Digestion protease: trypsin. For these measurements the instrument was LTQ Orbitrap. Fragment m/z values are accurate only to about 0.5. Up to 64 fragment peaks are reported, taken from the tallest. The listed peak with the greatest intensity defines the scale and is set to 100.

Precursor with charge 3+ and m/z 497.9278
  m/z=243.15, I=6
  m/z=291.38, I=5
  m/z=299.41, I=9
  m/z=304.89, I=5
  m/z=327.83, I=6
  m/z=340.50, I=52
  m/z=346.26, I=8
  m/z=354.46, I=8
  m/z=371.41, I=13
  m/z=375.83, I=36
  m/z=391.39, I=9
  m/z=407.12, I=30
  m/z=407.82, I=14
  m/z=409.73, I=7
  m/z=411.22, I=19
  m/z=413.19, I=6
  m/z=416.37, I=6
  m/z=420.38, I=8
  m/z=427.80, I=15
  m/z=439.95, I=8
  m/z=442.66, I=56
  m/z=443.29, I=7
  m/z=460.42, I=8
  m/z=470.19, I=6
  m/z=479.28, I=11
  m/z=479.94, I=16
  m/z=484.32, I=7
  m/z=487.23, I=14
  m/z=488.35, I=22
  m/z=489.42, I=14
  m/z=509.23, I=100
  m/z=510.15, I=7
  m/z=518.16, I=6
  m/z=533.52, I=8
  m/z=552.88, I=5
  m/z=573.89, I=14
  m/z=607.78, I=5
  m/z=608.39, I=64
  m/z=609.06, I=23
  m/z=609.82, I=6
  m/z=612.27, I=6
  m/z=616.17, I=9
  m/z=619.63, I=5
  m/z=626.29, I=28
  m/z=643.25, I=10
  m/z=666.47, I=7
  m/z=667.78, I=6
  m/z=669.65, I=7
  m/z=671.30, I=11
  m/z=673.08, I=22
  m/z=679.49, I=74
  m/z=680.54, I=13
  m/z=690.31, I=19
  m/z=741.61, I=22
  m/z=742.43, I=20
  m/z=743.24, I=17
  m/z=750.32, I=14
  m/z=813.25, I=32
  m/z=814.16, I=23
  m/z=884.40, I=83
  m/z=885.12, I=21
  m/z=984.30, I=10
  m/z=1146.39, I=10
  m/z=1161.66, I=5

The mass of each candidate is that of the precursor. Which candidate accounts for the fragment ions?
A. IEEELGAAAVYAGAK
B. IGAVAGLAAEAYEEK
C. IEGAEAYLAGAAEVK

A fits best. How many b and y ions match? 17 for A, 3 for B and 4 for C.

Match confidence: secure
Matched peaks:
243.15	b2
304.89	y6^2
340.50	y7^2
346.26	y4
375.83	y8^2
407.12	b8^2
411.22	y9^2
439.95	y10^2
442.66	b9^2
509.23	y5
510.15	y5 13C
573.89	b11^2
608.39	y6
643.25	a6
671.30	b6
679.49	y7
680.54	y7 13C
690.31	y14^2
750.32	y8
813.25	b8
884.40	b9
1146.39	b11